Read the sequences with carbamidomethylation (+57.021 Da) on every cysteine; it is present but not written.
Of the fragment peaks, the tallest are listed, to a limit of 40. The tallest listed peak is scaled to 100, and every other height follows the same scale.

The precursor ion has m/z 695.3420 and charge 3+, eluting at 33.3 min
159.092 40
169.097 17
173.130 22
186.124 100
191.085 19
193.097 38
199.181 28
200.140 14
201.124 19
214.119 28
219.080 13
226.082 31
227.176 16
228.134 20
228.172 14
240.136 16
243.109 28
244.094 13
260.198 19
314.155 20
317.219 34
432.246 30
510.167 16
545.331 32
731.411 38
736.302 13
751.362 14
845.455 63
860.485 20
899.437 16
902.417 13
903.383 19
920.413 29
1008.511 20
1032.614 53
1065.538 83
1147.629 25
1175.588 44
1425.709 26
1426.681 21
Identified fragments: 260.198: y2+; 317.219: y3+; 432.246: y4+; 545.331: y5+; 731.411: y6+; 845.455: y7+; 1008.511: y8+; 1065.538: y9+; 920.413: b8+; 240.136: b2-NH3+; 903.383: b8-NH3+; 214.119: GVG internal; 159.092: imm. W
Top candidate: QKEQFSDGVGYNWIDGLK (prob. 99%)
Theoretical neutral mass: 2083.0011 Da | Bonds covered: 9 of 17 | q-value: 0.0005 | Observed mass: 2083.004 Da | Stretches of unproven order: Q1-G8, L17-K18

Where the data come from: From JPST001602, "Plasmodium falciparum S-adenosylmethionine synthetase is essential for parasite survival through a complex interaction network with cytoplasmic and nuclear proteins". Experimental condition: organism: Plasmodium falciparum; strain: NF54; extract: streptavidin pull-down of biotinylated proteins; method: nanoLC-MS/MS Orbitrap Exploris 480 DDA positive mode. The proteins underwent trypsin digestion. Tandem mass spectra were obtained by HCD.